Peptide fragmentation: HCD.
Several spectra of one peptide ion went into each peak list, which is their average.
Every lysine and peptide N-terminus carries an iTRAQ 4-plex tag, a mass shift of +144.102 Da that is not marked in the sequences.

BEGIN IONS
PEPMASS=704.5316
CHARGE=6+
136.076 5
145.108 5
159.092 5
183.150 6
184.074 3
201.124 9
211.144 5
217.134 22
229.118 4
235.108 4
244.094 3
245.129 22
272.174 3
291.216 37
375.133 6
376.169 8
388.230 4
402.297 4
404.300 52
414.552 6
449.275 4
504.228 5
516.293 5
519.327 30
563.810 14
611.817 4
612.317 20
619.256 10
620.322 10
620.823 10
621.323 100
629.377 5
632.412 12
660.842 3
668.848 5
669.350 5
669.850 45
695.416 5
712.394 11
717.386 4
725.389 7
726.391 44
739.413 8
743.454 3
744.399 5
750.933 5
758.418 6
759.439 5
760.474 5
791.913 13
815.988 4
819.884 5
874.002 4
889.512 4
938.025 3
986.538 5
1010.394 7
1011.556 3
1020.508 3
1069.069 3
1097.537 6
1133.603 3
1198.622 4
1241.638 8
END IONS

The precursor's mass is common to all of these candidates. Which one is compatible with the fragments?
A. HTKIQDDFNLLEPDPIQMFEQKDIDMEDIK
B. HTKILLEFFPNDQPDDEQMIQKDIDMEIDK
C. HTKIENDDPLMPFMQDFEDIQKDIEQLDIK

HTKIENDDPLMPFMQDFEDIQKDIEQLDIK, option C. Series b and y, matched ions: 6 for A, 2 for B and 20 for C.

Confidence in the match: confident
Fragment annotation: 145.11 is cleaved tag | 183.15 is PL-CO internal | 201.12 is DI-CO internal | 211.14 is PL internal | 217.13 is LM-CO internal | 229.12 is DI internal | 244.09 is EN internal | 245.13 is LM internal | 291.22 is y1 | 375.13 is MQD internal | 376.17 is MPF internal | 388.23 is KD internal | 404.30 is y2 | 414.55 is b8^3 | 449.28 is b5^2 | 504.23 is PFMQ internal | 516.29 is QKD internal | 519.33 is y3 | 563.81 is b7^2 | 612.32 is b8-H2O^2 | 619.26 is PFMQD internal | 621.32 is b8^2 | 629.38 is KIEN internal | 632.41 is y4 | 660.84 is b9-H2O^2 | 669.85 is b9^2 | 695.42 is y9^2 | 717.39 is b10-H2O^2 | 726.39 is b10^2 | 750.93 is y10-NH3^2 | 759.44 is y10^2 | 760.47 is y5 | 791.91 is b11^2 | 815.99 is y11^2 | 889.51 is y6 | 938.03 is y13^2 | 1069.07 is y15^2 | 1198.62 is y17^2 | 1241.64 is b8